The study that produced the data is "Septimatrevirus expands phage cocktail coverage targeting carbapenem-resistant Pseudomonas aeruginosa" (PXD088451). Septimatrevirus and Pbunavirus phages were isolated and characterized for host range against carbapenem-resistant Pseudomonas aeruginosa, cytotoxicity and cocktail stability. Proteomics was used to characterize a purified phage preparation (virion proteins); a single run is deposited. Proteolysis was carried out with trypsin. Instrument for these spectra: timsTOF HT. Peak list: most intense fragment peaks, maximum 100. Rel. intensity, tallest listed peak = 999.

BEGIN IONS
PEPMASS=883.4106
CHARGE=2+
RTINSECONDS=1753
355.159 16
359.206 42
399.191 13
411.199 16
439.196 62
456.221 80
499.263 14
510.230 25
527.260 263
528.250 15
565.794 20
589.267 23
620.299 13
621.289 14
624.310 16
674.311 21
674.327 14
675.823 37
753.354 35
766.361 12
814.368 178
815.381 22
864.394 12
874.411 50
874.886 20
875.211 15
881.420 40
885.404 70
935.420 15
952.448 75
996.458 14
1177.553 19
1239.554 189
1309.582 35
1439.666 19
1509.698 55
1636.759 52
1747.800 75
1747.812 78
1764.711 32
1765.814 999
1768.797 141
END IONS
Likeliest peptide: GAQAQAPEQAPQN(+0.98)DSPR, 95%
PTMs: deamidation on N13 | Chemical formula: C71H112N24O29 | Precursor error: +2.2 ppm | Share of listed intensity explained: 78% | Cleavages seen: 9 of 16 | Residues the ladder does not order: G1-Q3, A4-Q5, P11-Q12, N13-D14, S15-R17
Peak labels: prec (1765.81), b6 (527.26), y11 (1239.55), y7 (814.37), b5 (456.22), b10 (952.45), y8 (885.40), b5-NH3 (439.20), y14 (1509.70), prec-H2O++ (874.41), y3 (359.21), b9 (881.42), b8 (753.35), b6-NH3 (510.23), y5 (589.27), prec-NH3++ (874.89), b12 (1177.55), int PEQ (355.16), b7 (624.31), b10-NH3 (935.42), a6 (499.26), y9-NH3 (996.46), b9-NH3 (864.39)